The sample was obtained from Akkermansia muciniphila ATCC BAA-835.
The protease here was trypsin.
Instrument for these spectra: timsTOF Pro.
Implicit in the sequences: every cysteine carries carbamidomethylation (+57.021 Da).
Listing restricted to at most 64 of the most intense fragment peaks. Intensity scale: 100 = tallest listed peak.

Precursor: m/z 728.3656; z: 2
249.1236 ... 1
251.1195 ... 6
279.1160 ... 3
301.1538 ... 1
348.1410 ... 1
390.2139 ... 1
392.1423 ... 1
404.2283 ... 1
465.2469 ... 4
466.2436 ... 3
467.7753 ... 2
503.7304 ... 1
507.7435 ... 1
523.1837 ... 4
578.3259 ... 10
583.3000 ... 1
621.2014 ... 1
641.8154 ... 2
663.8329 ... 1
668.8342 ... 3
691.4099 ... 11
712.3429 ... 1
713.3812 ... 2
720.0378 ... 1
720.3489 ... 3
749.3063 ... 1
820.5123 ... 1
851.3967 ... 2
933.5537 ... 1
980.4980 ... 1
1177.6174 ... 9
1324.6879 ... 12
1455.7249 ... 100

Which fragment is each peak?
465.25 is y4, 578.33 is y5 +L, 691.41 is y6 +L, 933.55 is y8 +NK, 1177.62 is y10 +ED, 1324.69 is y11 +F, 279.12 is b2 +MF, 523.18 is b4 +ED, 390.21 is y3-H2O, 251.12 is a2, 1455.72 is precursor, 392.14 is internal-FED

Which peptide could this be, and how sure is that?
MFEDNKLLGNFK (prob. 0.99)